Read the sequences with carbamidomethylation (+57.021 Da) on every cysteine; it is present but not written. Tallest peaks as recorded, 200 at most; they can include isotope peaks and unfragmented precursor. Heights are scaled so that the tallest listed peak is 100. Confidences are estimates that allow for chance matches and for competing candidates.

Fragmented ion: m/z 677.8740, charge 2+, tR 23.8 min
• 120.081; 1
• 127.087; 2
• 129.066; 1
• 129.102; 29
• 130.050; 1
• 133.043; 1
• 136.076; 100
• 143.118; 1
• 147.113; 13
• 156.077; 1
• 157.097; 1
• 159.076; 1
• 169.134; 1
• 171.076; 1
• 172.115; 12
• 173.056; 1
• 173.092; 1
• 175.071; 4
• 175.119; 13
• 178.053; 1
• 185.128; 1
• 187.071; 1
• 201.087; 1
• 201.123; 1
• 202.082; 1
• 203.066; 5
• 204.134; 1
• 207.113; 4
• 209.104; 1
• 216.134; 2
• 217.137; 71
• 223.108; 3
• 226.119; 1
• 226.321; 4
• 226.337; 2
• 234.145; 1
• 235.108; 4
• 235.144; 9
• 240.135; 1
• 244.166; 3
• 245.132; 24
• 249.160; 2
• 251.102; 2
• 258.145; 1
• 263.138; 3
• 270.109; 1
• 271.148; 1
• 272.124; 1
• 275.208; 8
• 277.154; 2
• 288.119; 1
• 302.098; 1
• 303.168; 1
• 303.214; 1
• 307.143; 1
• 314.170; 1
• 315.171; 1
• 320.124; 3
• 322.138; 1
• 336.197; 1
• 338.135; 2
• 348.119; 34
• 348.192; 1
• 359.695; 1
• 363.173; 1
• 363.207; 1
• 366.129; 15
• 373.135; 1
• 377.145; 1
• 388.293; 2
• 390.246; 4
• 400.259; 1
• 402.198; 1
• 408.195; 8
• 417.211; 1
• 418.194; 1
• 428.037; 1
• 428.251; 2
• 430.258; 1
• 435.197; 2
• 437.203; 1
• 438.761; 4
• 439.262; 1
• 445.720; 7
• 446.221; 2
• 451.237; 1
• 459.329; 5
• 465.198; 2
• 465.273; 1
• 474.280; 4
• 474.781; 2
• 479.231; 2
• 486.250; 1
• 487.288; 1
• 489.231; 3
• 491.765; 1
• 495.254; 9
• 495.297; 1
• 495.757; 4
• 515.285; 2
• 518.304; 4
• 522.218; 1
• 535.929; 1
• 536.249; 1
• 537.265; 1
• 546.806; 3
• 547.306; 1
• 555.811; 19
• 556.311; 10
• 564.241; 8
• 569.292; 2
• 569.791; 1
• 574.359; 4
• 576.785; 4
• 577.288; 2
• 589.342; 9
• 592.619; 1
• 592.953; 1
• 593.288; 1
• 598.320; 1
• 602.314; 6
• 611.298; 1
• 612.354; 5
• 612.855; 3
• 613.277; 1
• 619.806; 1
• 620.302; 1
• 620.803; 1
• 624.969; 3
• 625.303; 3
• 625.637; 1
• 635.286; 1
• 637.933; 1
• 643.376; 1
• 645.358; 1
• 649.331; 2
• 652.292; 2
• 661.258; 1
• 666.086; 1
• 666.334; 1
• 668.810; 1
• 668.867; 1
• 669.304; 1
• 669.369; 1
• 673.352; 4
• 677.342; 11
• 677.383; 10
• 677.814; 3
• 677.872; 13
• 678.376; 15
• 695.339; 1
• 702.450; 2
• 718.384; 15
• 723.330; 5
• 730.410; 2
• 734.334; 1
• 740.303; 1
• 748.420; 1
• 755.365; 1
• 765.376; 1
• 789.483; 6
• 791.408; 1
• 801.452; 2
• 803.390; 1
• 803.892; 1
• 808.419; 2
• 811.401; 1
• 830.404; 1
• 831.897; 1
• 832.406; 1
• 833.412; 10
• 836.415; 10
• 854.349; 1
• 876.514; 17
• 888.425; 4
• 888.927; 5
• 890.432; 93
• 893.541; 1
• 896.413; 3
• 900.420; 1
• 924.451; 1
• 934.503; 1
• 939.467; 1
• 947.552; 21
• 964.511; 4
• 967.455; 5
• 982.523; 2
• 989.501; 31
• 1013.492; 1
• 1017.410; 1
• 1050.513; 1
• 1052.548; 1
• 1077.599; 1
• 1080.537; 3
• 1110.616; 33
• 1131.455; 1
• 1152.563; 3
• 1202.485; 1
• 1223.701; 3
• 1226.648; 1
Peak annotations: 129.102 (y1-H2O+) | 136.076 (Y immonium) | 147.113 (y1+) | 159.076 (internal AS) | 175.071 (internal SS) | 185.128 (internal AI) | 187.071 (internal DA) | 207.113 (internal YA-CO) | 216.134 (internal SK) | 217.137 (a2+) | 235.108 (internal YA) | 245.132 (b2+) | 249.160 (internal IY-CO) | 275.208 (y2+) | 277.154 (internal IY) | 303.168 (internal SSK) | 322.138 (internal YAS) | 348.192 (internal IYA) | 388.293 (y3+) | 402.198 (internal SKDA) | 408.195 (b3+) | 418.194 (internal SSKD) | 428.251 (internal KDAI) | 438.761 (y8++) | 439.262 (y8++ isotope) | 451.237 (a4+) | 459.329 (y4+) | 465.273 (y9-H2O++) | 474.280 (y9++) | 474.781 (y9++ isotope) | 479.231 (b4+) | 546.806 (y10-H2O++) | 547.306 (y10-H2O++ isotope) | 555.811 (y10++) | 556.311 (y10++ isotope) | 574.359 (y5+) | 612.354 (y11++) | 612.855 (y11++ isotope) | 635.286 (b6-H2O+) | 668.867 (prec-H2O++) | 669.369 (prec-H2O++ isotope) | 677.872 (prec++) | 678.376 (prec++ isotope) | 702.450 (y6+) | 789.483 (y7+) | 876.514 (y8+) | 896.413 (b8+) | 939.467 (a9+) | 947.552 (y9+) | 967.455 (b9+) | 1052.548 (a10+) | 1080.537 (b10+) | 1110.616 (y10+) | 1223.701 (y11+)
Assignment: MIYASSKDAIKK
Estimated probability: 99%
Competing matches: -
Mods: none
Bonds covered: 11 of 11
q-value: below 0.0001
Measured neutral mass: 1353.733 Da
Likely also present: GPANYNTCTACK/2 at m/z 678.79, with 226.119 (b3+) | 307.143 (y2+) | 740.303 (y6+) | 854.349 (y7+) | 1017.410 (y8+) | 1131.455 (y9+) | 1202.485 (y10+)

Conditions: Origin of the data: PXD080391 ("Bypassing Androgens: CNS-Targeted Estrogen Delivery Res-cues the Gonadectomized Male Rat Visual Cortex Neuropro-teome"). The sample was prepared from Rattus norvegicus. Recorded for this sample: strain: Brown Norway; material: visual cortex; treatment: orchiectomy. enzyme=trypsin. The spectra were recorded on Orbitrap Exploris 480.